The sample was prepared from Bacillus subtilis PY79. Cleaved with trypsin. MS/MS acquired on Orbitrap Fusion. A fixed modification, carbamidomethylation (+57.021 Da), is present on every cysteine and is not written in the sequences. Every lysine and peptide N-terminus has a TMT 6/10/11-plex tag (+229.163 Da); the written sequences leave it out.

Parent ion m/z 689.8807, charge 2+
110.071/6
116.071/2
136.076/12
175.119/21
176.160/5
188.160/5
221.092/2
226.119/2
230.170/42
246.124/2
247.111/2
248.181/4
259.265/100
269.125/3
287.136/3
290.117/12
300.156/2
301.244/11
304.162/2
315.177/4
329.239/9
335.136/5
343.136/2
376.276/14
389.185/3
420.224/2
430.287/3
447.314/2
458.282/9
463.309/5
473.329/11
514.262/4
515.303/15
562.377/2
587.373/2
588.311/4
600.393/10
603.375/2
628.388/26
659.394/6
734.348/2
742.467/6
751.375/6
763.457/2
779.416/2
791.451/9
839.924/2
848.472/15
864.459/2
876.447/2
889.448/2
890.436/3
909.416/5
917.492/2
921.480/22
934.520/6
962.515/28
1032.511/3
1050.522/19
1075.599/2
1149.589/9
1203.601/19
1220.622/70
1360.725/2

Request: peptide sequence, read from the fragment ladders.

The uncharged mass of the precursor at m/z 689.8807 (2+) is 1377.747 Da.

y series, C-terminal end first, starting from the mass of water plus a proton (19.018):
y1 175.119: +156.101 = R
y2 304.162: +129.043 = E
y? 588.311: +284.149 = a gap, perhaps Q + R
y? 751.375: +163.064 = Y
y? 864.459: +113.084 = L/I
y? 921.480: +57.021 = G
y? 1050.522: +129.042 = E
The last y ion falls 328.23 short of MH+, which corresponds to V with the terminal +229.16

b series | from N-terminus | start H+ (1.007):
b1 329.239: +328.232 = V with the terminal +229.16
b2 458.282: +129.043 = E
b3 515.303: +57.021 = G
b4 628.388: +113.085 = L/I
b5 791.451: +163.063 = Y
b6 848.472: +57.021 = G
b7 962.515: +114.043 = N
b8 1075.599: +113.084 = L/I
Remainder from the last b ion to MH+ minus water: 285.14 = a gap, perhaps E + R, or V + W

So the match is VEGIYGNIER, and its mass works out to 1377.746 Da. Telling L from I takes more than these masses.

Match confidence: near certain, 99%
Fragment matches: 230.170 cleaved tag, 962.515 b7, 628.388 b4, 921.480 y8, 175.119 y1, 1050.522 y9, 515.303 b3, 848.472 b6, 136.076 immonium Y, 301.244 a1, 600.393 a4, 791.451 b5, 329.239 b1, 458.282 b2, 934.520 a7, 751.375 y6, 335.136 int. YGN, 588.311 y5, 514.262 y4-NH3, 430.287 a2, 287.136 y2-NH3, 1032.511 y9-H2O, 763.457 a5, 1075.599 b8, 304.162 y2, 734.348 y6-NH3, 300.156 int. EGI, 864.459 y7